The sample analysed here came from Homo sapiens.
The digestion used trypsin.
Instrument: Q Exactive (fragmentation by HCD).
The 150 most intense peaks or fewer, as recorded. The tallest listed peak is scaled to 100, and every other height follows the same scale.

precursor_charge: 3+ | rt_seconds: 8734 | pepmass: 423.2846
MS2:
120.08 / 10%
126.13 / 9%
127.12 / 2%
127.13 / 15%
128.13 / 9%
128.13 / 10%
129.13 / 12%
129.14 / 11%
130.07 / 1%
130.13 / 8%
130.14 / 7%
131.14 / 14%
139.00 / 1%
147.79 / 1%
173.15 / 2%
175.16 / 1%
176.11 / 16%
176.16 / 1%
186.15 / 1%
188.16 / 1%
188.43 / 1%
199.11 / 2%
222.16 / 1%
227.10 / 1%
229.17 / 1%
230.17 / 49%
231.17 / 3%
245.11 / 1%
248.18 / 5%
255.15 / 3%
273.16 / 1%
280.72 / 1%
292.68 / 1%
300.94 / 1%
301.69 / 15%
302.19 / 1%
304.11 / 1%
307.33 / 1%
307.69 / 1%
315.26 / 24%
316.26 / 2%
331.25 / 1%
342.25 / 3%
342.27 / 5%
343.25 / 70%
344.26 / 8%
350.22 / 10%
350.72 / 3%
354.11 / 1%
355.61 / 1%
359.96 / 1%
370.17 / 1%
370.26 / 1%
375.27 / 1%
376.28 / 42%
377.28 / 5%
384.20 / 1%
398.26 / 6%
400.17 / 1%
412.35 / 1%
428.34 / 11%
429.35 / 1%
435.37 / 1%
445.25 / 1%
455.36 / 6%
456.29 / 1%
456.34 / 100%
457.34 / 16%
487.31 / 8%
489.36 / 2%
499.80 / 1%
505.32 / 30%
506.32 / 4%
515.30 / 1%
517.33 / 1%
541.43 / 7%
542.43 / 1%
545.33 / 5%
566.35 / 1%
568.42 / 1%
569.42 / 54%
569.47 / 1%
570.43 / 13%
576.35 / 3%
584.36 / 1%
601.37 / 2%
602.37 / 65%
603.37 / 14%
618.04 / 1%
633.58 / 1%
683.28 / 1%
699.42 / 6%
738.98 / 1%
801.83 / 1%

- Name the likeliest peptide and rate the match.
  (+229.16)-IILPPEK(+229.16)
Reliability: 0.99

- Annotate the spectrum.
  - b_2, 456.34
- b_1, 343.25
- y_3, 602.37
- b_3, 569.42
- intact tag, 230.17
- y_1, 376.28
- y_2, 505.32
- a_1, 315.26
- b_2 M+1, 457.34
- reporter ion, 127.13
- y_3 2+, 301.69
- reporter ion, 131.14
- y_3 M+1, 603.37
- b_3 M+1, 570.43
- reporter ion, 129.13
- a_2, 428.34
- reporter ion, 129.14
- y_4 2+, 350.22
- reporter ion, 128.13
- reporter ion, 126.13
- reporter ion, 128.13
- reporter ion, 130.13
- b_1 M+1, 344.26
- y_2-H2O, 487.31
- reporter ion, 130.14
- a_3, 541.43
- y_4, 699.42
- y_1 M+1, 377.28
- y_2 M+1, 506.32
- y_4 2+ M+1, 350.72
- intact tag M+1, 231.17
- a_1 M+1, 316.26
- internal-PE-CO, 199.11
- reporter ion, 127.12
- y_3-H2O, 584.36
- internal-PE, 227.10
- y_3-H2O 2+, 292.68
- y_3 2+ M+1, 302.19
- a_2 M+1, 429.35
- a_3 M+1, 542.43